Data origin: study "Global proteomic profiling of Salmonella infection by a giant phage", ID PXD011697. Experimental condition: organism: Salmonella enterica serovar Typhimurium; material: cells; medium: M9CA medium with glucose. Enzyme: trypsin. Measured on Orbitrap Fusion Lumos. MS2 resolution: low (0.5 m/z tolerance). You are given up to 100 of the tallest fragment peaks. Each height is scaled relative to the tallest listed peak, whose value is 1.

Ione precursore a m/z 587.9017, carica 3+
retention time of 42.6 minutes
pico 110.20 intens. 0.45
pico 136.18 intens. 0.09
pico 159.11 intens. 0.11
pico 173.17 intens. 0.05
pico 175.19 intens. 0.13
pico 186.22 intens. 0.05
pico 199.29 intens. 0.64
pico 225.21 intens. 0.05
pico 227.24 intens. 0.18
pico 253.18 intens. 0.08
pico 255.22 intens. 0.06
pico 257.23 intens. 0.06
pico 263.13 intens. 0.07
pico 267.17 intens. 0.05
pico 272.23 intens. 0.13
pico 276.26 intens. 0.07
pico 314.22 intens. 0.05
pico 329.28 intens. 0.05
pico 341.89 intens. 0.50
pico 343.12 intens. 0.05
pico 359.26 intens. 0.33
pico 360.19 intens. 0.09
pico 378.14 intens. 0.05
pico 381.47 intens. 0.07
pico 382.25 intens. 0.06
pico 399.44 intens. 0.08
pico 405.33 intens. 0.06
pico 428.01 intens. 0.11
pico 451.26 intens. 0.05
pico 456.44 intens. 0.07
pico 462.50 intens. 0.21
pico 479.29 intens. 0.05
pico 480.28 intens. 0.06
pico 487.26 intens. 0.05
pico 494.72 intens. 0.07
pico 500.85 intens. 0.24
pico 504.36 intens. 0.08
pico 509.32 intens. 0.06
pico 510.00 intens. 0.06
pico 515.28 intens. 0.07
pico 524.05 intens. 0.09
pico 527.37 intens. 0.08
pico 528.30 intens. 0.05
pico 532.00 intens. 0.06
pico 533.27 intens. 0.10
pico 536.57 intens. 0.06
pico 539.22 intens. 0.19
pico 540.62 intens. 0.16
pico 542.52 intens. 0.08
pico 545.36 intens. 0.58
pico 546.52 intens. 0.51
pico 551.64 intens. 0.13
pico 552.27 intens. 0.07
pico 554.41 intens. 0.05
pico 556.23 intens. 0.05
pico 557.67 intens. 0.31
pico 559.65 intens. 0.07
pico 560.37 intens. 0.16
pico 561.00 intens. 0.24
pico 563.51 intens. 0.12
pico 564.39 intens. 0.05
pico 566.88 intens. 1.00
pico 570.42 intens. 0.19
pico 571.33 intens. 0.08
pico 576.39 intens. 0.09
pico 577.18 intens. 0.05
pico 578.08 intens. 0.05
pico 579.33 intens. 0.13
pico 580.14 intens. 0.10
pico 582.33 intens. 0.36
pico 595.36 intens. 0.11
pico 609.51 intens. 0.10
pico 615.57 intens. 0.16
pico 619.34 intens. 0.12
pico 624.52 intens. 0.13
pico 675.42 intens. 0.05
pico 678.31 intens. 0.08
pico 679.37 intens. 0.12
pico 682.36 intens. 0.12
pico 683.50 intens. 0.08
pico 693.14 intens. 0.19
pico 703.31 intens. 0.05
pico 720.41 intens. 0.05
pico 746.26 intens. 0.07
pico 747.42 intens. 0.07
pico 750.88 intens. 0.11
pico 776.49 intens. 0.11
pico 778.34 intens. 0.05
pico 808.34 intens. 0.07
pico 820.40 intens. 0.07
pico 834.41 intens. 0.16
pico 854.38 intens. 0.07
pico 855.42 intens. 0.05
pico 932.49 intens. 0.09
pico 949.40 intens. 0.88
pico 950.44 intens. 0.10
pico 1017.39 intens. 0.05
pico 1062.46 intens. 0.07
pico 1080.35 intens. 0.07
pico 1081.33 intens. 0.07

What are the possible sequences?
M(+15.99)DDHETYGDHWSPR
How sure: 99%
Close rivals: none

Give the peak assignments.
110.20  Imm-H
136.18  Imm-Y
159.11  Imm-W
175.19  y1
255.22  y2-NH3
263.13  b2
272.23  y2
341.89  y5²⁺
359.26  y3
360.19  y3+i
378.14  b3
399.44  y6²⁺
428.01  y7²⁺
462.50  y11³⁺
509.32  y8²⁺
515.28  b4
527.37  y4-H2O
539.22  y13³⁺
540.62  b9²⁺
545.36  y4
582.33  precursor-H2O³⁺
609.51  b10²⁺
624.52  y10²⁺
682.36  y5
693.14  y11²⁺
854.38  y7
855.42  y7+i
1017.39  y8
1080.35  b9